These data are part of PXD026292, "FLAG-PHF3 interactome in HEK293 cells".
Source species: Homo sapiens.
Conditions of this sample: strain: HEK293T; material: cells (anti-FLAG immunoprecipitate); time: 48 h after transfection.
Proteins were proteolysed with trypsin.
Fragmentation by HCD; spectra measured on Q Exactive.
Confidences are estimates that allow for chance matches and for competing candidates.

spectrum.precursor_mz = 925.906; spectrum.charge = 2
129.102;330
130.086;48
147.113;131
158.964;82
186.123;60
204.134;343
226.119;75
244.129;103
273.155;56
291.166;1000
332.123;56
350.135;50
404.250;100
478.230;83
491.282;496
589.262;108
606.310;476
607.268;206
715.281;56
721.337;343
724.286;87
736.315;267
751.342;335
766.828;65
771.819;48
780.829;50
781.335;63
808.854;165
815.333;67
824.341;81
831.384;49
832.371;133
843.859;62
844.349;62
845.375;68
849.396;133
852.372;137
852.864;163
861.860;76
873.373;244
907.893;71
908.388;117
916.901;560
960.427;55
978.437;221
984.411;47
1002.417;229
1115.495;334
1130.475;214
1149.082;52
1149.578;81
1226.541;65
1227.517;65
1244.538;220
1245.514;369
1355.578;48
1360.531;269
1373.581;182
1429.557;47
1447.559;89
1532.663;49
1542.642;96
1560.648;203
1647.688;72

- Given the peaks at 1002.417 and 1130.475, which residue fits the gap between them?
  The step is 128.058; glutamine (Q) has residue mass 128.059 and matches it.

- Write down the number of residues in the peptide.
  Peptide length = 16 residues.

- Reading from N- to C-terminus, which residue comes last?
  Lysine, written K.

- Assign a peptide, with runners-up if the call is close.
  FSDKEEHEQN[Deamidated]DSISGK (secure, 99%)

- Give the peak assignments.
  y1 (147.113); y2 (204.134); y3 (291.166); y4 (404.250); y5 (491.282); y6 (606.310); y7 (721.337); y8 (849.396); y9 (978.437); y10 (1115.495); y11 (1244.538); y12 (1373.581); y13^2 (751.342); y14^2 (808.854); y15^2 (852.372); b3 (350.135); b4 (478.230); b5 (607.268); b6 (736.315); b7 (873.373); b8 (1002.417); b9 (1130.475); b11 (1360.531); b12 (1447.559); b12^2 (724.286); b13 (1560.648); b13^2 (780.829); b14 (1647.688); b14^2 (824.341); y1-H2O (129.102); y1-NH3 (130.086); y2-H2O (186.123); y3-H2O (273.155); y8-H2O (831.384); y8-NH3 (832.371); y9-H2O (960.427); y11-NH3 (1227.517); y12-H2O (1355.578); b3-H2O (332.123); b5-H2O (589.262); b8-H2O (984.411); b12-H2O (1429.557); b12-H2O^2 (715.281); b13-H2O (1542.642); b13-H2O^2 (771.819); b14-H2O^2 (815.333); a7 (845.375); prec-H2O^2 (916.901); int. DK (244.129); b13^2 M+1 (781.335)

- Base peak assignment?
  The peak at m/z 291.166 belongs to y3, i.e. the last 3 residues (SGK), charge 1+.